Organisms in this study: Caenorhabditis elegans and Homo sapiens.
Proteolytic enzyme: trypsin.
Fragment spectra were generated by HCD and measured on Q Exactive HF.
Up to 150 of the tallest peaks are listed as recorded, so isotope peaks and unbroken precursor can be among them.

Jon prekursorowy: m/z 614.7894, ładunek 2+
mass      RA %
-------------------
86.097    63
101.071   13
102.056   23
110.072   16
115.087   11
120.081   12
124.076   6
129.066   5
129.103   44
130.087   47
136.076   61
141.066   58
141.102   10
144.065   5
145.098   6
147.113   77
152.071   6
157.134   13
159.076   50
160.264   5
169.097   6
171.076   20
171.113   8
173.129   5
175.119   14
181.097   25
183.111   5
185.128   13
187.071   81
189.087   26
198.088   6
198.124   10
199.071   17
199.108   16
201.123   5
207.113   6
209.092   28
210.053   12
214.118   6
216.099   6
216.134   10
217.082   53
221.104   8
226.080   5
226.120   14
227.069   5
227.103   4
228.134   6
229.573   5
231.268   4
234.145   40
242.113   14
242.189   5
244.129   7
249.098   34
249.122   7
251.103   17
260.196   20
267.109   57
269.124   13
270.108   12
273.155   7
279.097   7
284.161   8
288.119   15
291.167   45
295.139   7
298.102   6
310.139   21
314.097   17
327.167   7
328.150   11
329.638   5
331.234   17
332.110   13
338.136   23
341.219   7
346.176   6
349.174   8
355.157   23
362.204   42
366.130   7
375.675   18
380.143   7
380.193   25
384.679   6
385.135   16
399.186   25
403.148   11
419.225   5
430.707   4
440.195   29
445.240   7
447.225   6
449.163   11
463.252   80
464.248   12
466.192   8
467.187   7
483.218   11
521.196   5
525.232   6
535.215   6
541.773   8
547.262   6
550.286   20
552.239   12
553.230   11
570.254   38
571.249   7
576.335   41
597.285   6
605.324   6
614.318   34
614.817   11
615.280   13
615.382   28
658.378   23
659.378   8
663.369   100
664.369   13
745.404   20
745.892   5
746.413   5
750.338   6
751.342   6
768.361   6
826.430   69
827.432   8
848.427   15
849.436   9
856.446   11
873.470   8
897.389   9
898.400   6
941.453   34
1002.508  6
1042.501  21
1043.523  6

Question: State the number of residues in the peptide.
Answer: Number of residues: 12.

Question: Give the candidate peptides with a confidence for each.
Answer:
1. ADTDYSITAGSK (almost certain)

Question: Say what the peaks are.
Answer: 86.097 imm. L/I, 101.071 internal AG-CO, 129.066 internal AG, 129.103 y1-H2O, 130.087 y1-NH3, 136.076 imm. Y, 147.113 y1, 159.076 a2, 173.129 internal SI-CO, 183.111 internal SI-H2O, 187.071 b2, 189.087 internal DT-CO, 198.088 internal AGS-H2O, 199.071 internal DT-H2O, 201.123 internal SI, 216.099 internal AGS, 216.134 y2-H2O, 217.082 internal DT, 234.145 y2, 251.103 internal YS, 270.108 b3-H2O, 273.155 y3-H2O, 279.097 internal DY, 288.119 b3, 291.167 y3, 314.097 internal DTD-H2O, 332.110 internal DTD, 362.204 y4, 366.130 internal DYS, 380.143 internal TDY, 385.135 b4-H2O, 403.148 b4, 445.240 y5-H2O, 463.252 y5, 576.335 y6, 663.369 y7, 664.369 y7 iso1, 826.430 y8, 827.432 y8 iso1, 941.453 y9, 1042.501 y10

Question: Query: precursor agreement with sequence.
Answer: Against the calculated m/z of 614.7882, the error is +1.9 ppm.

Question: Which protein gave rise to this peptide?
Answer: L-lactate dehydrogenase (ldh-1, Q27888, Caenorhabditis elegans), residues 79 to 90.